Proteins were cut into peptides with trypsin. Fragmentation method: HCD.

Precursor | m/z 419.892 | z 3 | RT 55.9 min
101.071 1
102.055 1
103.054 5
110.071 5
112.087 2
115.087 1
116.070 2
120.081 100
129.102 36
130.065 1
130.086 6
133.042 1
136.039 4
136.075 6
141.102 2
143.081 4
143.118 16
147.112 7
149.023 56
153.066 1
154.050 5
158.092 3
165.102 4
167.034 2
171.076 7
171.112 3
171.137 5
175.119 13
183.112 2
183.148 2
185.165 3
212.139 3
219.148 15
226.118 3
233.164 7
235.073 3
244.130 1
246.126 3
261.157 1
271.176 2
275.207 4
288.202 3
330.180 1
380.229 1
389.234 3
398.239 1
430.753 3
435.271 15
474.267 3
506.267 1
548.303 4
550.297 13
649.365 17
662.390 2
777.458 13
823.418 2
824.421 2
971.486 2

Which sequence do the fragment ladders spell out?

The precursor ion (m/z 419.892, charge 3+) has a neutral mass of 1256.654 Da.

Start at 19.018 (water plus a proton) and follow the y series from the C-terminus:
y1 175.119: +156.101 = R
y2 288.202: +113.083 = L/I
y3 435.271: +147.069 = F
y4 550.297: +115.026 = D
y5 649.365: +99.068 = V
y6 777.458: +128.093 = K
Last y ion to MH+: 480.20 = unidentified residues

Sequence with mass gaps: [480.20]KVDFLR. Each L may be isoleucine.

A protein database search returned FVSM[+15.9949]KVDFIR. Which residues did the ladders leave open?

FVSM[+15.9949] accounts for the 480.20 gap (calc. 480.204).
Total: 1256.659 Da calculated, 1256.654 Da from the precursor.

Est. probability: 99%
Peak assignments: 112.087 is imm(R-NH3) | 120.081 is imm(F) | 158.092 is y1-NH3 | 175.119 is y1 | 219.148 is a2 | 233.164 is FI-CO internal | 235.073 is SM[+15.9949] internal | 261.157 is FI internal | 271.176 is y2-NH3 | 288.202 is y2 | 380.229 is y6-H2O(2+) | 389.234 is y6(2+) | 435.271 is y3 | 474.267 is y8-CH4SO(2+) | 506.267 is y8(2+) | 550.297 is y4 | 649.365 is y5 | 777.458 is y6